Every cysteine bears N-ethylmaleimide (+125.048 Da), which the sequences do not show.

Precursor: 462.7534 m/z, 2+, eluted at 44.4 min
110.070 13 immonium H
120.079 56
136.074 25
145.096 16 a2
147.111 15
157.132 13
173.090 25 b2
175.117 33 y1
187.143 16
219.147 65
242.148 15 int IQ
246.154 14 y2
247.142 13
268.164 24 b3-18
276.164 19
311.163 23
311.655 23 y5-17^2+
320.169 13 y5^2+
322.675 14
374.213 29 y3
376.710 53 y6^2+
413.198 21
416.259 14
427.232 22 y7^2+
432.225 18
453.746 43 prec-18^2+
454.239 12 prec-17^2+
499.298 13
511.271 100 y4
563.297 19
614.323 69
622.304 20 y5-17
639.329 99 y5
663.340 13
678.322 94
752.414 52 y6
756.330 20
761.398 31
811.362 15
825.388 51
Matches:
#1 ATIQHQAR: confident, 99%
PTMs: none
Elemental formula: C38H65N15O12
Explained intensity: 49%

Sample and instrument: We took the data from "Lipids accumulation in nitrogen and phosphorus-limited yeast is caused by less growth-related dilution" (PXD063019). The study covers Yarrowia lipolytica and Rhodotorula toruloides. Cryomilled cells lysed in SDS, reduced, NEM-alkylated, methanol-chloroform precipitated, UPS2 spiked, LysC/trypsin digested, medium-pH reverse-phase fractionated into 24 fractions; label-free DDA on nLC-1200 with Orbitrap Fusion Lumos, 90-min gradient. The sample: strain: IFO0880; material: cells; method: label-free data-dependent acquisition, Orbitrap Fusion Lumos. The proteins underwent trypsin digestion. Fragmentation | HCD.